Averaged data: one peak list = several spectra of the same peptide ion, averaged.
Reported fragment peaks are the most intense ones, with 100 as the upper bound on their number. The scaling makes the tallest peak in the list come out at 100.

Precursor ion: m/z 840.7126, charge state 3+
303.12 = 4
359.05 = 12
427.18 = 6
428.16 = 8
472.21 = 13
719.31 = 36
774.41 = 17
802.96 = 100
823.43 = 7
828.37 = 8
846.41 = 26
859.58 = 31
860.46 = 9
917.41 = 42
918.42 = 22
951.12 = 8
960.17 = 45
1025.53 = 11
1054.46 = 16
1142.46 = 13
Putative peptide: LGDADESN(deam)IGSATFSHAQPSSGSGAR
Chance of being right: 85%
Other candidates: other (15%)
Modifications: deamidation on N8; Calculated monoisotopic mass: 2519.1161 Da; Matched intensity: 51%; Cleavages seen: 8 of 25; Order not shown by the fragments: L1-D5, S7-N8, I9-G10, S11-S15, Q18-S23, G24-R26
Annotated peaks:
960.17,y20++
917.41,y10
859.58,y18++
846.41,y9
918.42,y10 iso1
774.41,y16++
1054.46,y11
472.21,b5
828.37,y9-H2O
303.12,y3

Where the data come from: Origin (species): Zea mays. Frag. method: HCD. Low-resolution MS/MS; allow 0.5 m/z on fragment masses.